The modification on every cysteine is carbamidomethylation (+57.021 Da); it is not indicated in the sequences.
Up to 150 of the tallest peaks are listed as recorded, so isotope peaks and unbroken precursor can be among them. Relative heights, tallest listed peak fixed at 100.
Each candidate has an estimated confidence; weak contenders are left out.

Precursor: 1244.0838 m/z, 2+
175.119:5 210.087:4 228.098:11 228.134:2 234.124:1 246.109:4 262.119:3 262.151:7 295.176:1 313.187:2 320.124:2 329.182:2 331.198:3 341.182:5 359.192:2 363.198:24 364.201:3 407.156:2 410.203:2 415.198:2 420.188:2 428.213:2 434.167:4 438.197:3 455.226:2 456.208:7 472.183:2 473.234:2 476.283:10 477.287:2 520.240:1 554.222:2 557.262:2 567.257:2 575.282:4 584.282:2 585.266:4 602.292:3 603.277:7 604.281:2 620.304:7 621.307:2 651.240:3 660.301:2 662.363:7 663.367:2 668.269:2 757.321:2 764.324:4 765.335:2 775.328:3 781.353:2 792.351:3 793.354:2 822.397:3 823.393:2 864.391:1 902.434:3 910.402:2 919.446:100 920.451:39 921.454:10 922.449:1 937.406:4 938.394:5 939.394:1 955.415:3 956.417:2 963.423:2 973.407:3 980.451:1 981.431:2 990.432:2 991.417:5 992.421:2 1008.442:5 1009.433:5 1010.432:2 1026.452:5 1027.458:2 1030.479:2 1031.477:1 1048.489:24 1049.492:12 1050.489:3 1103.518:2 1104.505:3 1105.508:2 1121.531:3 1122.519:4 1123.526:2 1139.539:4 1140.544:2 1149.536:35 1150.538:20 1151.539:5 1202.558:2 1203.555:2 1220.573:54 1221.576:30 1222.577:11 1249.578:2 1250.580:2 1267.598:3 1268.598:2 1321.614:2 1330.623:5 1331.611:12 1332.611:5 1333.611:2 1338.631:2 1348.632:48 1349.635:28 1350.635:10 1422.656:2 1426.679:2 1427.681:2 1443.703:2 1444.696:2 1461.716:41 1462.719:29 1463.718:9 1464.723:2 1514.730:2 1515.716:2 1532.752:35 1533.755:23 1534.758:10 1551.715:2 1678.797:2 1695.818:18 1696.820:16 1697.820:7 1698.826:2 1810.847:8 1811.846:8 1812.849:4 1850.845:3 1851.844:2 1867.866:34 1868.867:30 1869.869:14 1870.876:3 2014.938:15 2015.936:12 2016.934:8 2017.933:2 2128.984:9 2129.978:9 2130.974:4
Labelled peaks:
175.12	y1
262.15	y2
363.20	y3
476.28	y4
662.36	y5
822.40	y6
919.45	y7
1048.49	y8
1149.54	y9
1220.57	y10
1348.63	y11
1461.72	y12
1532.75	y13
1695.82	y14
1810.85	y15
1867.87	y16
2014.94	y17
2128.98	y18
1121.53	y19++
246.11	b3
359.19	b4
473.23	b5
620.30	b6
792.35	b8
955.42	b9
1026.45	b10
1139.54	b11
1267.60	b12
1338.63	b13
1030.48	y8-H2O
1202.56	y10-H2O
1330.62	y11-H2O
1331.61	y11-NH3
1443.70	y12-H2O
1514.73	y13-H2O
1515.72	y13-NH3
1678.80	y14-NH3
1850.85	y16-NH3
228.10	b3-H2O
341.18	b4-H2O
455.23	b5-H2O
456.21	b5-NH3
602.29	b6-H2O
603.28	b6-NH3
660.30	b7-NH3
775.33	b8-NH3
937.41	b9-H2O
938.39	b9-NH3
1008.44	b10-H2O
1009.43	b10-NH3
1122.52	b11-NH3
1249.58	b12-H2O
1250.58	b12-NH3
1321.61	b13-NH3
1422.66	b14-NH3
331.20	a4
228.13	internal LN
234.12	internal NF-CO
262.12	internal NF
313.19	internal ALQ
320.12	internal FGD
329.18	internal TLN
407.16	internal GDYA
434.17	internal NFGD
364.20	y3 isotope
477.29	y4 isotope
604.28	b6-NH3 isotope
621.31	b6 isotope
663.37	y5 isotope
793.35	b8 isotope
823.39	y6 isotope
920.45	y7 isotope
921.45	y7 2nd isotope
922.45	y7 3rd isotope
939.39	b9-NH3 isotope
956.42	b9 isotope
1010.43	b10-NH3 isotope
1027.46	b10 isotope
1031.48	y8-H2O isotope
1049.49	y8 isotope
1050.49	y8 2nd isotope
1123.53	b11-NH3 isotope
1140.54	b11 isotope
1150.54	y9 isotope
1151.54	y9 2nd isotope
1203.56	y10-H2O isotope
1221.58	y10 isotope
1222.58	y10 2nd isotope
1268.60	b12 isotope
1332.61	y11-NH3 isotope
1333.61	y11-NH3 2nd isotope
1349.64	y11 isotope
1350.64	y11 2nd isotope
1444.70	y12-H2O isotope
1462.72	y12 isotope
1463.72	y12 2nd isotope
1464.72	y12 3rd isotope
1533.76	y13 isotope
1534.76	y13 2nd isotope
1696.82	y14 isotope
1697.82	y14 2nd isotope
1698.83	y14 3rd isotope
1811.85	y15 isotope
1812.85	y15 2nd isotope
1851.84	y16-NH3 isotope
1868.87	y16 isotope
1869.87	y16 2nd isotope
1870.88	y16 3rd isotope
2015.94	y17 isotope
2016.93	y17 2nd isotope
2017.93	y17 3rd isotope
2129.98	y18 isotope
2130.97	y18 2nd isotope
Best match: GSTLNFGDYALQATEPCWITSR
ID confidence: 99%
Formula: C109H163N29O36S | Calculated mass: 2486.1536 Da | Precursor mass error: -0.2 ppm | Bond coverage: 19 of 21 | Protein's organism: Synechocystis sp. | Neutral mass: 2486.153 Da | Residues whose order the peaks leave open: G1-T3

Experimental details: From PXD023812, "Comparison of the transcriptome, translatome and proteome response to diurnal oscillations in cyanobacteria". The sample material stems from Synechocystis sp. PCC 6803 substr. GT-I. Sample conditions: strain: PCC 6803 substrain GT-I; material: cells; medium: BG-11; setting: turbidostat photobioreactor, artificial day-night light regime, 7% CO2. The proteins had been digested by trypsin. The mass spectrometer used was Q Exactive HF, with HCD as the fragmentation method.